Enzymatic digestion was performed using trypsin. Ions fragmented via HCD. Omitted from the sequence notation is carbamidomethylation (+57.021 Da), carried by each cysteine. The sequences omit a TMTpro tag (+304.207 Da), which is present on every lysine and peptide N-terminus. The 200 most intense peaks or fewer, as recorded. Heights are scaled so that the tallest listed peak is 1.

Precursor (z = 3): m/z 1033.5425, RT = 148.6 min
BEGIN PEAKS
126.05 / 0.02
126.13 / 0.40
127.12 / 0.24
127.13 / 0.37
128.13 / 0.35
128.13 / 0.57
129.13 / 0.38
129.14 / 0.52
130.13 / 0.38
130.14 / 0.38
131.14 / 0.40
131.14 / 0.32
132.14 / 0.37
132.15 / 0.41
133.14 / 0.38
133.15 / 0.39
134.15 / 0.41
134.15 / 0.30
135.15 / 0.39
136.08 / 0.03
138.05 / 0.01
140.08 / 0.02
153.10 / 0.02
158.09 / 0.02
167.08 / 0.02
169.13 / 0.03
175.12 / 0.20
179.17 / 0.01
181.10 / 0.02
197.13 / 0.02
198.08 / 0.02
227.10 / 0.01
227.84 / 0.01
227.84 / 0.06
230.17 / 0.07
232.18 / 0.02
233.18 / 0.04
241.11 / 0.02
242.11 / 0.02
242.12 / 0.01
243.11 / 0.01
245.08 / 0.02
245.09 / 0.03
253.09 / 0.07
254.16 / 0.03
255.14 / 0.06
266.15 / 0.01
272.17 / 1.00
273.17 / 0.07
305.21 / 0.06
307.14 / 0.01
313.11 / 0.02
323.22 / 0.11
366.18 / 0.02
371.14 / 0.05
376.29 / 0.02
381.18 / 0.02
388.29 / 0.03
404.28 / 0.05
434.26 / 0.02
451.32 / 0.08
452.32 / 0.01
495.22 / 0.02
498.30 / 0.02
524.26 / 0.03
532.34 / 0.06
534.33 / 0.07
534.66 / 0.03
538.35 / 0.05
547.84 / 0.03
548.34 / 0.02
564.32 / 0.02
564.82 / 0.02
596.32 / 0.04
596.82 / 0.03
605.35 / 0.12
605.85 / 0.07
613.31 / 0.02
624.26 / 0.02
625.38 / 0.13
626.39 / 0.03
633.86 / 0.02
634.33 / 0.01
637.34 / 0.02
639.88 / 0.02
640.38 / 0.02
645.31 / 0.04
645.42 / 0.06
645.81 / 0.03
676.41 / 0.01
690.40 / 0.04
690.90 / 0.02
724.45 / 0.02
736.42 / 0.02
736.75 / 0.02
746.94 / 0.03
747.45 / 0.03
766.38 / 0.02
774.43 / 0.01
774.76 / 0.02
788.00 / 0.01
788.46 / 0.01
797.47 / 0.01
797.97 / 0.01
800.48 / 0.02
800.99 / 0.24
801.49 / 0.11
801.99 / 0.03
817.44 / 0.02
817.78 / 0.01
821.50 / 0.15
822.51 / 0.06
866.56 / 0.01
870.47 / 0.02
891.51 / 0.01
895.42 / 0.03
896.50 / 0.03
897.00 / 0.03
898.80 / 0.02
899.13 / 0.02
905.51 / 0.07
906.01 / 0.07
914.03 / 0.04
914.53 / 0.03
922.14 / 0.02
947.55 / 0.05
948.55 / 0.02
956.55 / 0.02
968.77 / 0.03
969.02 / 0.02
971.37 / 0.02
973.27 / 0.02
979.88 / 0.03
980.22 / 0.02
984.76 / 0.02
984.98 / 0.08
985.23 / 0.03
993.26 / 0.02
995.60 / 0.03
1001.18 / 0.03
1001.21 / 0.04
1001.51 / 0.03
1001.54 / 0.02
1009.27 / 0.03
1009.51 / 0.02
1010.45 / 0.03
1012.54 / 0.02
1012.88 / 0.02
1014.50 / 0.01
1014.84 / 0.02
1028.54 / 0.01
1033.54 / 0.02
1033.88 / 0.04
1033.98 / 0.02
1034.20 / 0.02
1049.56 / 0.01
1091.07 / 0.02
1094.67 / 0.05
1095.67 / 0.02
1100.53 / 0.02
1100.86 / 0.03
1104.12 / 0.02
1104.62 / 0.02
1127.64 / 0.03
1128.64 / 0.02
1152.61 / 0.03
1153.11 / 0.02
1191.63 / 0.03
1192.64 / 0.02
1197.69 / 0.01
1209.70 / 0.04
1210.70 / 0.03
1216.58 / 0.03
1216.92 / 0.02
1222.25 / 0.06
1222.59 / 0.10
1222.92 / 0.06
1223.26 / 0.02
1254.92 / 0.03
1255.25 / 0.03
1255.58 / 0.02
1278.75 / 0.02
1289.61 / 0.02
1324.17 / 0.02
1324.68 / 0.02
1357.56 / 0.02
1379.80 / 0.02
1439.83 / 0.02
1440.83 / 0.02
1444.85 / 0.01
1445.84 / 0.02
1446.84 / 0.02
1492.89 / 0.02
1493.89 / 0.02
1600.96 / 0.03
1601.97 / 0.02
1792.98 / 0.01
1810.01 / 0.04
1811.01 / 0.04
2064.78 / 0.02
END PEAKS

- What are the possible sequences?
  1. EKEVDGLLTSEPM[+15.9949]GS[+79.9663]PVSSK	99%

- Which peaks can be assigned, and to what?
  126.13,reporter ion
127.12,reporter ion
127.13,reporter ion
128.13,reporter ion
128.13,reporter ion
129.13,reporter ion
129.14,reporter ion
130.13,reporter ion
130.14,reporter ion
131.14,reporter ion
131.14,reporter ion
132.14,reporter ion
132.15,reporter ion
133.14,reporter ion
133.15,reporter ion
134.15,reporter ion
134.15,reporter ion
135.15,reporter ion
305.21,tag ion
434.26,b1
451.32,y1
452.32,y1 iso1
498.30,b3(2+)
538.35,y2
547.84,b4(2+)
548.34,b4(2+) iso1
596.32,y9-H3PO4(2+)
596.82,y9-H3PO4(2+) iso1
605.35,b5(2+)
605.85,b5(2+) iso1
613.31,y9-CH4SO(2+)
625.38,y3
626.39,y3 iso1
633.86,b6(2+)
645.31,y9(2+)
645.81,y9(2+) iso1
690.40,b7(2+)
690.90,b7(2+) iso1
724.45,y4
746.94,b8(2+)
747.45,b8(2+) iso1
788.46,b9-H2O(2+)
797.47,b9(2+)
797.97,b9(2+) iso1
821.50,y5
822.51,y5 iso1
866.56,b2
896.50,b11-H2O(2+)
897.00,b11-H2O(2+) iso1
905.51,b11(2+)
906.01,b11(2+) iso1
947.55,y7-H3PO4
948.55,y7-H3PO4 iso1
995.60,b3
1033.54,parent(3+)
1033.88,parent(3+) iso1
1094.67,b4
1095.67,b4 iso1
1191.63,y9-H3PO4
1192.64,y9-H3PO4 iso1
1209.70,b5
1210.70,b5 iso1
1289.61,y9
1324.17,y19-H2O(2+)
1324.68,y19-H2O(2+) iso1
1379.80,b7
1492.89,b8
1493.89,b8 iso1
1792.98,b11-NH3
1810.01,b11
1811.01,b11 iso1